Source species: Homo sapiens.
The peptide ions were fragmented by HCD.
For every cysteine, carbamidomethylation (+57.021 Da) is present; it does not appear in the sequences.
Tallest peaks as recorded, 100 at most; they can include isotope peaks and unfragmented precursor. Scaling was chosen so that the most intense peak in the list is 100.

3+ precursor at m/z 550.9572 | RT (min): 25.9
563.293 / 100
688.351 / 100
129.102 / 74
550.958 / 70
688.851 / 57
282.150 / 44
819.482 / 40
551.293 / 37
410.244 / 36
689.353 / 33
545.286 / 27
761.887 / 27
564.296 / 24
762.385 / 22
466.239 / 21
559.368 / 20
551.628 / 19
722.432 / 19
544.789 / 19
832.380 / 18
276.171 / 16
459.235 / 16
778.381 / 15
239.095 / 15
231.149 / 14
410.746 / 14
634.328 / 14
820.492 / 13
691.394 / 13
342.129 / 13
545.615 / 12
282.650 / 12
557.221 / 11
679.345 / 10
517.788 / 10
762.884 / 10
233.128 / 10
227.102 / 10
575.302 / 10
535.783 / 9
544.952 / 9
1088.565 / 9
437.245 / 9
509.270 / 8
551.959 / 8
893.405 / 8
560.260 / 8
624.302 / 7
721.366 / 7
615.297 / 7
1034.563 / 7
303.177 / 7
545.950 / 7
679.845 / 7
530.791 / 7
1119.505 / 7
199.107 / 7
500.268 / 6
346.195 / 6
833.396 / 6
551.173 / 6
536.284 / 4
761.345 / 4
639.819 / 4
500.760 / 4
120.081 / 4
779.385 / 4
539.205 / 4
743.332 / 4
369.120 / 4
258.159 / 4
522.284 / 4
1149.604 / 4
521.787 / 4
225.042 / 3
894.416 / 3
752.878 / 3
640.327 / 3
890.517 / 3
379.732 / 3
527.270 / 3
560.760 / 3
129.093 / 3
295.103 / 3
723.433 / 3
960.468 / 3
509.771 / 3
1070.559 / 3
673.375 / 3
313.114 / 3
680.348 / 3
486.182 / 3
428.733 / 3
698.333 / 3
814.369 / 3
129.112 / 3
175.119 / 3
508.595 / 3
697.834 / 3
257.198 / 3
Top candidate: KKKFPEDGSAPYGAR
Estimated probability: 0.98
Competing matches: none
Modifications: none; Theoretical neutral mass: 1649.8526 Da; Precursor mass error: -1.7 ppm; Share of listed intensity explained: 55%; Bonds covered: 11 of 14; From protein: Fructose-1,6-bisphosphatase isozyme 2 (FBP2, O00757); Position in protein: 230-244; Species: Homo sapiens; Measured neutral mass: 1649.850 Da; Order not shown by the fragments: K3-F4, P5-E6, G13-A14
Identified fragments: 120.081 [F immonium] | 129.102 [b2++] | 129.112 [R immonium] | 175.119 [y1] | 199.107 [int PE-CO] | 227.102 [int PE] | 257.198 [b2] | 276.171 [int KF] | 282.150 [y5++] | 282.650 [y5++ M+1] | 303.177 [y3] | 342.129 [int PED] | 379.732 [b6++] | 428.733 [b7-NH3++] | 437.245 [b7++] | 466.239 [y4] | 486.182 [int PEDGS] | 500.268 [b9-H2O++] | 500.760 [b9-NH3++] | 509.270 [b9++] | 509.771 [b9++ M+1] | 535.783 [b10-H2O++] | 536.284 [b10-H2O++ M+1] | 544.789 [b10++] | 544.952 [precursor-H2O+++] | 545.286 [precursor-NH3+++] | 550.958 [precursor+++] | 551.293 [precursor+++ M+1] | 551.628 [precursor+++ M+2] | 551.959 [precursor+++ M+3] | 557.221 [int PEDGSA] | 560.260 [y11++] | 560.760 [y11++ M+1] | 563.293 [y5] | 564.296 [y5 M+1] | 634.328 [y6] | 697.834 [y13++] | 698.333 [y13++ M+1] | 721.366 [y7] | 752.878 [y14-H2O++] | 761.887 [y14++] | 762.385 [y14++ M+1] | 762.884 [y14++ M+2] | 778.381 [y8] | 779.385 [y8 M+1] | 893.405 [y9] | 894.416 [y9 M+1] | 1070.559 [b10-H2O] | 1088.565 [b10] | 1119.505 [y11]